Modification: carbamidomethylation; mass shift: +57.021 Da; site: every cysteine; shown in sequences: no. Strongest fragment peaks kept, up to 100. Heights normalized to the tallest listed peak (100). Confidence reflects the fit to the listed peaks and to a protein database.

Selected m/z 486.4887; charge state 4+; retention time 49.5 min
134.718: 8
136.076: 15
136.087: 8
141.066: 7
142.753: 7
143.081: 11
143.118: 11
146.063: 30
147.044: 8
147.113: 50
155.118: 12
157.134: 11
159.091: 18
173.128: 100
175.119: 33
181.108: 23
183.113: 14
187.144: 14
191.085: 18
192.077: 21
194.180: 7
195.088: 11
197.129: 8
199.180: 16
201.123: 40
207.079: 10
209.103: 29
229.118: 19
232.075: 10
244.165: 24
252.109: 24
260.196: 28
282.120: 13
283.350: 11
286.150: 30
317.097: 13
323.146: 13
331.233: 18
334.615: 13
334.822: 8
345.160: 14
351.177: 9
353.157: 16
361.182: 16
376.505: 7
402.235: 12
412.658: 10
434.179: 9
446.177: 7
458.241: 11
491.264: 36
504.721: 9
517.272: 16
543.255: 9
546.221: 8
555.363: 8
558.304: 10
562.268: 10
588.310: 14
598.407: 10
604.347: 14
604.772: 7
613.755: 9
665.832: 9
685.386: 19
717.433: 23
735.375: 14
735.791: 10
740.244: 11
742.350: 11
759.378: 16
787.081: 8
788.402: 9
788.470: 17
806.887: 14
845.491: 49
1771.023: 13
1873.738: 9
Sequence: MSISGHSM[Oxidation]GGHGALICALK
Certainty: 0.95
Lower-ranked matches: M[Oxidation]SISGHSMGGHGALICALK 0.05
PTMs: oxidation on M8; Monoisotopic mass: 1941.9223 Da; Bonds covered: 9 of 18; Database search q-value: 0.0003; Protein match: S-formylglutathione hydrolase (esd, A0A8P4K8E5); Position in protein: 155-173; Observed mass: 1941.926 Da
What each peak is for the leading candidate:
m/z 147.113: y1
m/z 845.491: y8
m/z 491.264: y4
m/z 260.196: y2
m/z 252.109: internal-GGH
m/z 717.433: y6
m/z 331.233: y3
m/z 191.085: a2
m/z 788.470: y7
m/z 604.347: y5
m/z 345.160: internal-ICA
m/z 282.120: internal-SGH
m/z 323.146: internal-GHGA
m/z 458.241: internal-ALIC
m/z 613.755: b13^2
m/z 665.832: y13^2

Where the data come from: Sample source (organism): Dicentrarchus labrax. The sample: material: liver; time: 85 days of feeding. Proteolytic enzyme: trypsin. The experiment used Q Exactive as its mass spectrometer.